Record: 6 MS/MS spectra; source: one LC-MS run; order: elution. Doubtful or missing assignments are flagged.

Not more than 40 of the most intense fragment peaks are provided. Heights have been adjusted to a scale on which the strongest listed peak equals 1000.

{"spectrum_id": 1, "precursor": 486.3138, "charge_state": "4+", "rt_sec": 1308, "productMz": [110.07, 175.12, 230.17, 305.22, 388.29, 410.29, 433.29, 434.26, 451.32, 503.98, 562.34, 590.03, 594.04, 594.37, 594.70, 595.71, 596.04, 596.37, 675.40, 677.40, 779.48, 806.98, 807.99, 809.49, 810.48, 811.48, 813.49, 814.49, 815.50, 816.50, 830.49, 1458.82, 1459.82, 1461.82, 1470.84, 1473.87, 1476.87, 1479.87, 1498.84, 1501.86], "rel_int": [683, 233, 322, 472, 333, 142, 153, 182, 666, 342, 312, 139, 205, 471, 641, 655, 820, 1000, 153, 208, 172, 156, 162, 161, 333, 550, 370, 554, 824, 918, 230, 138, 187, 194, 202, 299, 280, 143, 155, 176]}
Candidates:
1. [+304.2071]-K[+304.2071]QEEVLRK[+304.2071], 0.90
Molecular formula: C68[13C]21H155N17[15N]6O23
Cleavages seen: 3 of 7
Observed mass: 1941.226 Da
Stretches of unproven order: K1-Q2, V5-R7
What each peak is:
451.32: y1+
410.29: y4++
433.29: b2++
562.34: b4++
305.22: intact tag

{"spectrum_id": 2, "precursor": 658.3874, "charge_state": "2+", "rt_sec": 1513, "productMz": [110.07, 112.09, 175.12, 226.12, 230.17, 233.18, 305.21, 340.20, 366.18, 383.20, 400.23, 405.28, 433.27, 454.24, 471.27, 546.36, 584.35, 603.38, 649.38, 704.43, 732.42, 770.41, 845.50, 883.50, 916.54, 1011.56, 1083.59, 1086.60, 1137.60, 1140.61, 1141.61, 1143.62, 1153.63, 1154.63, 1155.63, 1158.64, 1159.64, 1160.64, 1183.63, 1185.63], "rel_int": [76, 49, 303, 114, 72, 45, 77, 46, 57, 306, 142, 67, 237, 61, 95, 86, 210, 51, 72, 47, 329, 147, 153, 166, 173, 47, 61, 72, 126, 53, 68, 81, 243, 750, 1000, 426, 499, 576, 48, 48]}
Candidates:
1. [+304.2071]-QIGEIAPQR, 0.99
Molecular formula: C51[13C]7H99N15[15N]2O17
Cleavages seen: 7 of 8
Observed mass: 1314.760 Da
Stretches of unproven order: P7-Q8
What each peak is:
175.12: y1+
400.23: y3+
471.27: y4+
584.35: y5+
770.41: y7+
883.50: y8+
433.27: b1+
546.36: b2+
603.38: b3+
732.42: b4+
845.50: b5+
916.54: b6+
383.20: y3-NH3+
454.24: y4-NH3+
405.28: a1+
704.43: a4+
649.38: prec-H2O++
112.09: imm. R-NH3
305.21: intact tag

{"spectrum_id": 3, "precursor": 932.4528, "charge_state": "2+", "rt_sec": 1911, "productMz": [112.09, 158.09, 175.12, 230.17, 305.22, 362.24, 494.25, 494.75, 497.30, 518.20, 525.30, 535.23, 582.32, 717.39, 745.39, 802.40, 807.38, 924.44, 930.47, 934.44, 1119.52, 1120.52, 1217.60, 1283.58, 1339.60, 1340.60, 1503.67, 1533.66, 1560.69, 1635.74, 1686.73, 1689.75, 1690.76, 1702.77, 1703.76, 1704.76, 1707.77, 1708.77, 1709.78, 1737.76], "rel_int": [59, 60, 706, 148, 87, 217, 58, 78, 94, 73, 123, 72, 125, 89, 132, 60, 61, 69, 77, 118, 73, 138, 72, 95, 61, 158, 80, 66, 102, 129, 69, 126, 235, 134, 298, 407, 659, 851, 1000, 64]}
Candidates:
1. [+304.2071]-GYGYGQGAGTLNMDR, 0.99
Molecular formula: C73[13C]7H123N21[15N]2O26S
Cleavages seen: 8 of 14
Observed mass: 1862.891 Da
Stretches of unproven order: G7-L11, N12-D14
What each peak is:
175.12: y1+
535.23: y4+
934.44: y9+
1119.52: y11+
1339.60: y13+
362.24: b1+
525.30: b2+
582.32: b3+
745.39: b4+
802.40: b5+
930.47: b6+
158.09: y1-NH3+
518.20: y4-NH3+
497.30: a2+
717.39: a4+
112.09: imm. R-NH3
305.22: intact tag

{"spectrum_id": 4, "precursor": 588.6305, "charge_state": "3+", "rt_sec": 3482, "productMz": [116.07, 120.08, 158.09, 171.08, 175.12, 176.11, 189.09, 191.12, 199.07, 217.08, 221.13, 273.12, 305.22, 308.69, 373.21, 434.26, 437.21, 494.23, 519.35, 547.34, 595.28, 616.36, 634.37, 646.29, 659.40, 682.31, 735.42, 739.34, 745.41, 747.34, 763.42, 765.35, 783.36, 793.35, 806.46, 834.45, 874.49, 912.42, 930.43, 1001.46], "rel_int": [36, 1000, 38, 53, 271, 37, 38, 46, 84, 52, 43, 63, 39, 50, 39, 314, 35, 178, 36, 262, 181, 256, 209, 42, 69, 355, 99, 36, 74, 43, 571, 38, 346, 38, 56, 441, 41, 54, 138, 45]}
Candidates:
1. [+304.2071]-EISEAFTSTGFDR, 0.99
Molecular formula: C71[13C]7H119N17[15N]2O27
Cleavages seen: 11 of 12
Observed mass: 1762.870 Da
Stretches of unproven order: F11-D12
What each peak is:
175.12: y1+
437.21: y3+
494.23: y4+
595.28: y5+
682.31: y6+
783.36: y7+
930.43: y8+
1001.46: y9+
434.26: b1+
547.34: b2+
634.37: b3+
763.42: b4+
834.45: b5+
158.09: y1-NH3+
273.12: y2-NH3+
765.35: y7-H2O+
912.42: y8-H2O+
616.36: b3-H2O+
745.41: b4-H2O+
519.35: a2+
735.42: a4+
806.46: a5+
171.08: int(TS-H2O)
189.09: int(TS)
199.07: int(SE-H2O)
217.08: int(SE)
120.08: imm. F
305.22: intact tag

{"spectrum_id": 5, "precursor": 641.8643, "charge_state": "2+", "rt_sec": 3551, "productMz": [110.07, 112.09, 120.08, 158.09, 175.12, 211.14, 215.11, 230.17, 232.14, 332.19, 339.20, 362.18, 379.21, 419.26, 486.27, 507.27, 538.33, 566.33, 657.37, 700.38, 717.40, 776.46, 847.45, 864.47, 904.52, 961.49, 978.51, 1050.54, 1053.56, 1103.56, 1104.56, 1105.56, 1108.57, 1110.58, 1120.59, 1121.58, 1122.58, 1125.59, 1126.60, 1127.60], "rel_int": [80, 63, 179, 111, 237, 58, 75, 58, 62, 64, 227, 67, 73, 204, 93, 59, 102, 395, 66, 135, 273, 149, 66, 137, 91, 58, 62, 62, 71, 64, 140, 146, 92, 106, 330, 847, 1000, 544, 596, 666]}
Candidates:
1. [+304.2071]-NFPLQFGR, 0.99
Molecular formula: C54[13C]7H92N14[15N]2O14
Cleavages seen: 6 of 7
Observed mass: 1281.714 Da
Stretches of unproven order: P3-L4
What each peak is:
175.12: y1+
232.14: y2+
379.21: y3+
507.27: y4+
717.40: y6+
864.47: y7+
419.26: b1+
566.33: b2+
776.46: b4+
904.52: b5+
158.09: y1-NH3+
215.11: y2-NH3+
362.18: y3-NH3+
700.38: y6-NH3+
847.45: y7-NH3+
538.33: a2+
339.20: int(PLQ)
486.27: int(FPLQ)
112.09: imm. R-NH3
120.08: imm. F

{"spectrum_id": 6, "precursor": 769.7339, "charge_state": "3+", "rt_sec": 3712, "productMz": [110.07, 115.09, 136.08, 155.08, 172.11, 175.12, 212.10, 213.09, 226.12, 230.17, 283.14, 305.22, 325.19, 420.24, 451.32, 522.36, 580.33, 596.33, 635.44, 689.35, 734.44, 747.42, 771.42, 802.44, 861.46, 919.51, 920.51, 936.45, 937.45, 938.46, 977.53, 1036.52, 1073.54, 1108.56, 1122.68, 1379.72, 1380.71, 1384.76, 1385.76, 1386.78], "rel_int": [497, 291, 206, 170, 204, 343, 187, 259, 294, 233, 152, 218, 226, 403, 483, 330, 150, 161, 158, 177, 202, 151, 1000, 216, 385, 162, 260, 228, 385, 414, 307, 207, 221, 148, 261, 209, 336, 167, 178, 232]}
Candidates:
1. [+304.2071]-SLLDGEGPQAVGGQDVAFSR, 0.60
Observed mass: 2306.180 Da
What each peak is:
175.12: y1+
936.45: y9+
919.51: b6+
305.22: intact tag

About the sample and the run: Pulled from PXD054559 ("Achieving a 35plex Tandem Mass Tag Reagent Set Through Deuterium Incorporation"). This sample is of Homo sapiens origin. Recorded for this sample: material: cells. Proteins were subjected to digestion with trypsin. Ions fragmented via HCD.